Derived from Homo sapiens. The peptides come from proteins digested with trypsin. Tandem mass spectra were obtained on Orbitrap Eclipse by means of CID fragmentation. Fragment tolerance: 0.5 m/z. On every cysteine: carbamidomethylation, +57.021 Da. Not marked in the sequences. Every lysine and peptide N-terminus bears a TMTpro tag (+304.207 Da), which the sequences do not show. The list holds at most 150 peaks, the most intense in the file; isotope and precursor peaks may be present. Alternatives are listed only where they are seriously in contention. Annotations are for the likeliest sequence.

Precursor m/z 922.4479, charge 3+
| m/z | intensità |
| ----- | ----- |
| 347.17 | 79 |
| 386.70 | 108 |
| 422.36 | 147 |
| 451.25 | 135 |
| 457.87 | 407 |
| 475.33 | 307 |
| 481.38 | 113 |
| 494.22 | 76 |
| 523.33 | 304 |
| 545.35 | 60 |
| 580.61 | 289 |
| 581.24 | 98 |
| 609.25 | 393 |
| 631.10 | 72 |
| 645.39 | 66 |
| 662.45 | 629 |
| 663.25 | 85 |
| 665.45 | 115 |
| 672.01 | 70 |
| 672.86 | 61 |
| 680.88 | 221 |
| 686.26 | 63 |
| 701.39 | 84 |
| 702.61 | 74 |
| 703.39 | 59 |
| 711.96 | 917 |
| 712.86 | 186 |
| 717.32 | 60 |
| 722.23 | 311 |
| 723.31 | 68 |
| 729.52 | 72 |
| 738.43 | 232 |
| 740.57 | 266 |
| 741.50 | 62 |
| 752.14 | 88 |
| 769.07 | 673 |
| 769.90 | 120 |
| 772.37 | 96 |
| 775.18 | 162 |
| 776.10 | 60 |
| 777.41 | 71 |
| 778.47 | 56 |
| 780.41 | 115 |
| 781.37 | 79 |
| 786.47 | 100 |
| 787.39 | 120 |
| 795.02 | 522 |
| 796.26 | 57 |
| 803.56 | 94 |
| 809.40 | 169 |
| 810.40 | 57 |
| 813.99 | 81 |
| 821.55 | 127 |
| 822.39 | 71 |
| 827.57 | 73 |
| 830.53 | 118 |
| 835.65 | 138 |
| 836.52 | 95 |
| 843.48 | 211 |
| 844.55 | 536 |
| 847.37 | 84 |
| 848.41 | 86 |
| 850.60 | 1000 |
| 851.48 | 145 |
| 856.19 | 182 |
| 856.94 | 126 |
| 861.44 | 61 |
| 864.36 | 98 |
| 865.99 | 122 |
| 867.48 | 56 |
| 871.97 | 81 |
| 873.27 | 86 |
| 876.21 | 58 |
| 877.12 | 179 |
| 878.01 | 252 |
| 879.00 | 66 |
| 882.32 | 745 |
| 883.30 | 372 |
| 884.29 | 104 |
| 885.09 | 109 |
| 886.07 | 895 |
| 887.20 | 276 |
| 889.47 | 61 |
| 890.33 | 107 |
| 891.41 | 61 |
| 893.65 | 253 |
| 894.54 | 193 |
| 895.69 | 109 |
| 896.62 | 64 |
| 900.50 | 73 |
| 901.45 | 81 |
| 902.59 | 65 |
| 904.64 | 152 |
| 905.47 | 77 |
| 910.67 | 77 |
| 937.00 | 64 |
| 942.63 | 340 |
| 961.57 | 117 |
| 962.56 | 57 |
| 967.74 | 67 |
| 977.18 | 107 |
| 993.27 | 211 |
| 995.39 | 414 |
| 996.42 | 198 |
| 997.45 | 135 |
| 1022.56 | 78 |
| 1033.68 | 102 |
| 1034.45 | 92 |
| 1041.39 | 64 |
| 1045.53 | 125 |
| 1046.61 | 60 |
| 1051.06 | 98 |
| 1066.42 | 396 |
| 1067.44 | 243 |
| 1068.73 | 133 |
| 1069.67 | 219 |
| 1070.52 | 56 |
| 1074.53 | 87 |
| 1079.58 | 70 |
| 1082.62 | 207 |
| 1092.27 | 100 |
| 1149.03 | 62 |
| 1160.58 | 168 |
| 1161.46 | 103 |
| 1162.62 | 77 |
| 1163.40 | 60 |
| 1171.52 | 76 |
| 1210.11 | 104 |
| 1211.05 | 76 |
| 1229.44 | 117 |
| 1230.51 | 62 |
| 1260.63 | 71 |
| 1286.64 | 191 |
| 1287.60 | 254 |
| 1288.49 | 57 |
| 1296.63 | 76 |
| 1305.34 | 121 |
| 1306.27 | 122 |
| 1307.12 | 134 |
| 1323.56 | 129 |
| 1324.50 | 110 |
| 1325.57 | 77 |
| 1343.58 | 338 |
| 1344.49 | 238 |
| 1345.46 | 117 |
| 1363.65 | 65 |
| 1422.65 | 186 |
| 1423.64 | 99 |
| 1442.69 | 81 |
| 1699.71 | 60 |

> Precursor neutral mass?
It comes to 2764.322 Da, via (m/z − 1.00728) × 3.

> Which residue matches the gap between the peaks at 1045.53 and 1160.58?
A gap of 115.05 fits aspartate (D), residue mass 115.03.

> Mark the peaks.
mz,ion
347.17,y3
494.22,y4
609.25,y5
722.23,y6
882.32,y7
995.39,y8
1066.42,y9
1229.44,y10
1286.64,y11
1343.58,y12
1442.69,y13
803.56,y14 2+
475.33,b2
701.39,b4
772.37,b5
843.48,b6
457.87,b7 2+
1045.53,b8
523.33,b8 2+
1160.58,b9
1323.56,b10
662.45,b10 2+
1422.65,b11
711.96,b11 2+
740.57,b12 2+
769.07,b13 2+
1699.71,b14
850.60,b14 2+
886.07,b15 2+
942.63,b16 2+
1022.56,b17 2+
1210.11,b20 2+
1260.63,b21 2+
723.31,y6 13C
883.30,y7 13C
996.42,y8 13C
1046.61,b8 13C
1067.44,y9 13C
1161.46,b9 13C
1230.51,y10 13C
1324.50,b10 13C
1344.49,y12 13C
1423.64,b11 13C

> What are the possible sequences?
AVPEAAAMDYVGGYALCLDM[Oxidation]TAR - secure, 99%